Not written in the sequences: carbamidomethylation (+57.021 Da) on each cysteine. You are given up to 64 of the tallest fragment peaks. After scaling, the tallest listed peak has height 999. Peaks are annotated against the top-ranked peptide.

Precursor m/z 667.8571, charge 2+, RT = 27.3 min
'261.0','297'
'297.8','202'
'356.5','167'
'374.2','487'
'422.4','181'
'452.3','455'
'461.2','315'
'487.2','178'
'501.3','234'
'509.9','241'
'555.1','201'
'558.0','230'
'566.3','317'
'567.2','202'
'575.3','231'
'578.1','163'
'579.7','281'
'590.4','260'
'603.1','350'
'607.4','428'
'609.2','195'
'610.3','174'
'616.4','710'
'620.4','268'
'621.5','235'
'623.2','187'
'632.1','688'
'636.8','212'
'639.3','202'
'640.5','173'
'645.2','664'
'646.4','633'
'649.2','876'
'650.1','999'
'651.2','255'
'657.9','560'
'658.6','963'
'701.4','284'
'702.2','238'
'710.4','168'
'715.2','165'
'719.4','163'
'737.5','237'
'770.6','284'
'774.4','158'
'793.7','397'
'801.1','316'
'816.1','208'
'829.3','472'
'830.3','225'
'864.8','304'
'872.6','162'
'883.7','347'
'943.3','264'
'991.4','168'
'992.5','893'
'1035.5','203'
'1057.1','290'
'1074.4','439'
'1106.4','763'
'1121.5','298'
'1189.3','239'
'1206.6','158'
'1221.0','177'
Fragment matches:
m/z 261.0: y2 +NK
m/z 374.2: y3 +I
m/z 487.2: y4 +L
m/z 616.4: y5 +E
m/z 715.2: y6 +V
m/z 829.3: y7 +N
m/z 992.5: y8 +Y
m/z 1106.4: y9 +N
m/z 1074.4: b9
m/z 603.1: b5-NH3
m/z 943.3: b8-H2O
m/z 658.6: precursor-H2O 2+
Proposed peptide: IDNYNVELINK 0.99
Theoretical neutral mass: 1333.6878 Da | Precursor mass error: +8.9 ppm

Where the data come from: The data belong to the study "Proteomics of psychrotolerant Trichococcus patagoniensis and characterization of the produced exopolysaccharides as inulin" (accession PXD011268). The sample originates from Trichococcus patagoniensis. Sample conditions: strain: DSM 18806T; material: cells; treatment: growth at 30 °C; extract: French press lysate, in-gel tryptic digest; fraction: gel slice d. Peptides were produced with trypsin as the protease. Tandem mass spectra were obtained on LTQ Orbitrap by means of CID fragmentation. The fragment scans are low resolution (about ±0.5 m/z).